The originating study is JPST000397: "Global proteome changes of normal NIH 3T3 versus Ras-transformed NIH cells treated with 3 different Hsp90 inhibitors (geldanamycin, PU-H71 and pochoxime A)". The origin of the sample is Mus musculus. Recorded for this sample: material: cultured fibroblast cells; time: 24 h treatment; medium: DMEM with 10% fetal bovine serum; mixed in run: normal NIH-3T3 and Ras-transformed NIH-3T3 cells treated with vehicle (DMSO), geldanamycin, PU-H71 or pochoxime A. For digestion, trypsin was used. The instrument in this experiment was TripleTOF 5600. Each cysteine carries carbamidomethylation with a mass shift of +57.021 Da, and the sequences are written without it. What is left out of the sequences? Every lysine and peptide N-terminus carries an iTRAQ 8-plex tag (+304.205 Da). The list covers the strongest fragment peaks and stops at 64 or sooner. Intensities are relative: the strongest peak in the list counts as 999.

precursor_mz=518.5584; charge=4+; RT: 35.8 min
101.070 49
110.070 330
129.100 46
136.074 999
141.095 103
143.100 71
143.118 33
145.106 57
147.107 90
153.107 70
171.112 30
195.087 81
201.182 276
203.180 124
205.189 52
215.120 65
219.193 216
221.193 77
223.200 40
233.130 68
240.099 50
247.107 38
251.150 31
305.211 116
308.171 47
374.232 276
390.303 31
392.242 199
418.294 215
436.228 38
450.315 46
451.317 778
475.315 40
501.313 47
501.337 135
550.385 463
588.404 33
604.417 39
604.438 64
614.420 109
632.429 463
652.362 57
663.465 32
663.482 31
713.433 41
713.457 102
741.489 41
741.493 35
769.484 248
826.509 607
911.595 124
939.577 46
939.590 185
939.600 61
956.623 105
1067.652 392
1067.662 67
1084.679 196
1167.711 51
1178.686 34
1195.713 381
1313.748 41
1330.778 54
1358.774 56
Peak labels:
451.317 → y_1 +K
550.385 → y_2 +V
713.457 → y_3 +Y
418.294 → b_1 +L
632.429 → b_3 +TL
769.484 → b_4 +H
826.509 → b_5 +G
939.590 → b_6 +L
1067.652 → b_7 +Q
1195.713 → b_8 +Q
1358.774 → b_9 +Y
501.337 → b_2-H2O
614.420 → b_3-H2O
1178.686 → b_8-NH3
390.303 → a_1
604.438 → a_3
741.493 → a_4
911.595 → a_6
1167.711 → a_8
1330.778 → a_9
143.118 → int(GL-CO)
171.112 → int(GL)
195.087 → int(HG)
251.150 → int(LH)
308.171 → int(LHG)
436.228 → int(HGLQ)
101.070 → imm Q
110.070 → imm H
136.074 → imm Y
305.211 → tag ion
Candidate sequences:
- LTLHGLQQYYVK (prob. 0.99)
Monoisotopic mass: 2070.2087 Da
Error: -2.0 ppm
Share of listed intensity explained: 69%
Bonds covered: 10 of 11
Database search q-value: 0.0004
Observed mass: 2070.204 Da